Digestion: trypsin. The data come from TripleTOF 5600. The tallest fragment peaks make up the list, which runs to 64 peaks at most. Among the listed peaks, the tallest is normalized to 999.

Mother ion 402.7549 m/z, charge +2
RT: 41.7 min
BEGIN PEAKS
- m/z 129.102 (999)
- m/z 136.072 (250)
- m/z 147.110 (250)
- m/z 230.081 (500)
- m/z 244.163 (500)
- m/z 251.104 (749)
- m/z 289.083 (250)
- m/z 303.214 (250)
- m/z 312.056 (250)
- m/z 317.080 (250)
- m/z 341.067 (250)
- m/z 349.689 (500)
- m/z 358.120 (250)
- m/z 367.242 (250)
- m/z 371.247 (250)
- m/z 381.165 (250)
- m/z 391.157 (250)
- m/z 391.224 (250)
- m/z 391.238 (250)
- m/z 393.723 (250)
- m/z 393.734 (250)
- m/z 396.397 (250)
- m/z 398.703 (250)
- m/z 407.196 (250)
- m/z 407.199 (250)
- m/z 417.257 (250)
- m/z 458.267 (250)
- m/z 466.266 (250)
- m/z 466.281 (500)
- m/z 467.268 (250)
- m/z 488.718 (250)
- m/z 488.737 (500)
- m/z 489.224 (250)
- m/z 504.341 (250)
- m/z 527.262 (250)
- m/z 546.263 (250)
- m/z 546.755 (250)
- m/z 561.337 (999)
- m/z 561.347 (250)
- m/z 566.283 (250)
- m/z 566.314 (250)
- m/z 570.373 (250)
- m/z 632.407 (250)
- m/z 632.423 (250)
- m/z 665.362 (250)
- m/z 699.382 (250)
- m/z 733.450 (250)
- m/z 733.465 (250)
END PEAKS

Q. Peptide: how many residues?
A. Its length is 7 residues.

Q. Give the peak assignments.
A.
129.102 → y1-H2O+
147.110 → y1+
244.163 → y2+
391.238 → y3+
561.337 → b5+
632.407 → y5+
733.465 → y6+

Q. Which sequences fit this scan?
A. ATKLFPK - good, 95%

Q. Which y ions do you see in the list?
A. y1, y2, y3, y5 and y6.

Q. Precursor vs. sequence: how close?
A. By calculation the m/z is 402.7525, which means an error of +5.9 ppm.

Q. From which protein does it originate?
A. Photosystem I P700 chlorophyll a apoprotein A2 (psaB, P09144), residues 2 to 8.